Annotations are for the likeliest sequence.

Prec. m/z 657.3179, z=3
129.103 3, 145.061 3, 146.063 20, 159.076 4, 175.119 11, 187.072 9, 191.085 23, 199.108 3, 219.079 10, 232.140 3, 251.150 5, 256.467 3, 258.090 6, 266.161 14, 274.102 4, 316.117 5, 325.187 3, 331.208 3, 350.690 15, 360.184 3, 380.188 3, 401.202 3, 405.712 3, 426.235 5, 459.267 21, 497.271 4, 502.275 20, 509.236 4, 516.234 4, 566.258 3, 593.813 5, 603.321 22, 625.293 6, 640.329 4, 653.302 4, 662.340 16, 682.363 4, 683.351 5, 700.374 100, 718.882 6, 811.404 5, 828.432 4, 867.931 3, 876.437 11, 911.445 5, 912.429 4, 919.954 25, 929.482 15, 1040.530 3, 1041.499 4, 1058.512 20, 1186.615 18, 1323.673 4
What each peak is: 175.12 y(1) +R | 232.14 y(2) +G | 331.21 y(3) +V | 502.28 y(5) +GN | 603.32 y(6) +T | 700.37 y(7) +P | 350.69 y(7)^2+ | 828.43 y(8) +Q | 929.48 y(9) +T | 1058.51 y(10) +E | 1186.62 y(11) +K | 593.81 y(11)^2+ | 1323.67 y(12) +H | 662.34 y(12)^2+ | 718.88 y(13)^2+ +L | 876.44 y(16)^2+ +GEE | 919.95 y(17)^2+ +S | 219.08 b(2) +MS | 912.43 b(8) | 682.36 y(7)-18 | 683.35 y(7)-17 | 811.40 y(8)-17 | 405.71 y(8)-18^2+ | 1041.50 y(10)-17 | 867.93 y(16)-17^2+ | 911.45 y(17)-17^2+ | 258.09 b(3)-18 | 191.09 a(2) | 145.06 SG internal | 159.08 TG internal | 187.07 GE internal | 199.11 PT internal | 251.15 LH internal | 266.16 HK internal | 274.10 SGE internal | 316.12 GEE internal | 509.24 EELH internal
Likeliest peptide: MSGEELHKETQPTGNVGR, almost certain, 99%
Modifications: none
Molecular formula: C80H132N26O30S
Calculated monoisotopic mass: 1968.9323 Da
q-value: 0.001
Neutral mass: 1968.932 Da

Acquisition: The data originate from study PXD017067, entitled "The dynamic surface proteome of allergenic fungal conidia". The sample: material: resting conidia. Protein digestion was performed with trypsin. The measurements were made on Q Exactive.